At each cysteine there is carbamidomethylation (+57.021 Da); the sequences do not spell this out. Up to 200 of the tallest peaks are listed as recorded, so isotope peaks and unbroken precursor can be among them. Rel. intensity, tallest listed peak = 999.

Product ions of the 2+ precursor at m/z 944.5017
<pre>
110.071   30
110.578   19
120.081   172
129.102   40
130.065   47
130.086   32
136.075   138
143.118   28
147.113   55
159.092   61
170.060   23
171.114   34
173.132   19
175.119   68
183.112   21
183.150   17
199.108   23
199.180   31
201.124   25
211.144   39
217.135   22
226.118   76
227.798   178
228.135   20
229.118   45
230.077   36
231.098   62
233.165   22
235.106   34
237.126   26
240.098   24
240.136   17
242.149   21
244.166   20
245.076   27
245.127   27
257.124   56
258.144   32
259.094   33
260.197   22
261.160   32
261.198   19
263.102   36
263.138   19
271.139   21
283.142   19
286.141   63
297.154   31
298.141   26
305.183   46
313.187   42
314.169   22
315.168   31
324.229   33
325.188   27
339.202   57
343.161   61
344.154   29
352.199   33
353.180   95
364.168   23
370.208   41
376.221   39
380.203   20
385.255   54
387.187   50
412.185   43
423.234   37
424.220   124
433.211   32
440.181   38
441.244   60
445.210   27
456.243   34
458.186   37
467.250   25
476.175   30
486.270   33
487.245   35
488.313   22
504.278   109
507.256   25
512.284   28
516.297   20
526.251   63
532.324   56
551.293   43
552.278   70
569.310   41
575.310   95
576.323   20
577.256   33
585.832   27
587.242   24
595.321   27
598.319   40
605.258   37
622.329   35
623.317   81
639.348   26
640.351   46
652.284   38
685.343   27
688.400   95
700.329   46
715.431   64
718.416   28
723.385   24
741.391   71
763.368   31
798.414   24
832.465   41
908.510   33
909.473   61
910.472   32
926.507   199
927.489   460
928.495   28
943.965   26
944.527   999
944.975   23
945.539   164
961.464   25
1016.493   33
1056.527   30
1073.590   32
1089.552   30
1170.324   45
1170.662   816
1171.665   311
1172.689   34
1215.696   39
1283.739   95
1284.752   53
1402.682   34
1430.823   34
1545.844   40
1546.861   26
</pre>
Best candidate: GDGLDFLPQLNSVFPLR (firm)
Mods: none | Calculated mass: 1886.9890 Da | Explained intensity: 28% | Bond coverage: 11 of 16 | Protein match: Protein NEDD1 (Nedd1, P33215) | Position in protein: 430-446 | Neutral mass: 1886.989 Da
Identified fragments: y(10) 1170.662, y(10) iso1 1171.665, immonium F 120.081, y(11) 1283.739, y(1) 175.119, internal-DGL 286.141, b(4) 343.161, internal-LPQ 339.202, y(4) 532.324, y(3) 385.255, y(11) iso1 1284.752, b(7)-H2O 700.329, y(7) 832.465, y(13) 1545.844, b(5)-H2O 440.181, b(5) 458.186, b(6) 605.258, b(3) 230.077, y(12) 1430.823, internal-FLPQ 486.270, internal-GLDF 433.211, y(9) 1073.590, a(4) 315.168, b(10) 1056.527, y(6) 718.416, y(10)^2 585.832, internal-PQLNSV 639.348, b(6)-H2O 587.242

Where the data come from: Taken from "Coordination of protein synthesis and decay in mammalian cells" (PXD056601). Source species: Mus musculus. The sample was digested using trypsin. MS instrument: Orbitrap Exploris 480 | fragmentation: HCD.